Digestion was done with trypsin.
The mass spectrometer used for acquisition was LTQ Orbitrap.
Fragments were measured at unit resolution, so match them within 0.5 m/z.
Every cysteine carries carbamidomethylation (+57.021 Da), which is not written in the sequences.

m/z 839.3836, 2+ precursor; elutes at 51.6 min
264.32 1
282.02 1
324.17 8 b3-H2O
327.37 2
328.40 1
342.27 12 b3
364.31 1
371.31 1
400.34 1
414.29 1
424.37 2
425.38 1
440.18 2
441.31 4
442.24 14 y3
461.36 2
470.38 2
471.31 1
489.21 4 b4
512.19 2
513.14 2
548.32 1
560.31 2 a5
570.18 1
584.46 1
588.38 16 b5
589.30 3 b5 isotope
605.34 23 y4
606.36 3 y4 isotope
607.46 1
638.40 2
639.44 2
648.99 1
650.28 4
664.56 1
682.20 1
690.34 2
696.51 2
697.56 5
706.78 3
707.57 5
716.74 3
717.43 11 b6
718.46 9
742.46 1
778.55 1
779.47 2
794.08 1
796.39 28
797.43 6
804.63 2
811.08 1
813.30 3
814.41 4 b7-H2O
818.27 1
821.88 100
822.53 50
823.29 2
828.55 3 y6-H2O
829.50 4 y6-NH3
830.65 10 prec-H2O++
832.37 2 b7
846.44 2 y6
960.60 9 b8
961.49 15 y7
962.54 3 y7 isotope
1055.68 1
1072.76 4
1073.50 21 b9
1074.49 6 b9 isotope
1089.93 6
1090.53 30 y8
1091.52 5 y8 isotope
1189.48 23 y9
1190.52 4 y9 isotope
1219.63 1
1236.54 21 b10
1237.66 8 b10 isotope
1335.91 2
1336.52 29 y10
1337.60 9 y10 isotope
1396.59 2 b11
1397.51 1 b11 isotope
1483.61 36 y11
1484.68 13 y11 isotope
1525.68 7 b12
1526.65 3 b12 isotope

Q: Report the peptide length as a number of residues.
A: Length: 13 residues.

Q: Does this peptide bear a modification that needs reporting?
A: Yes, a heavy SILAC label on K13.

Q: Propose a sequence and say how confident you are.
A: GHFFVEDQIYCEK(+6.02), probability 99%

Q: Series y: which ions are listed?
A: y3, y4, y6, y7, y8, y9, y10 and y11.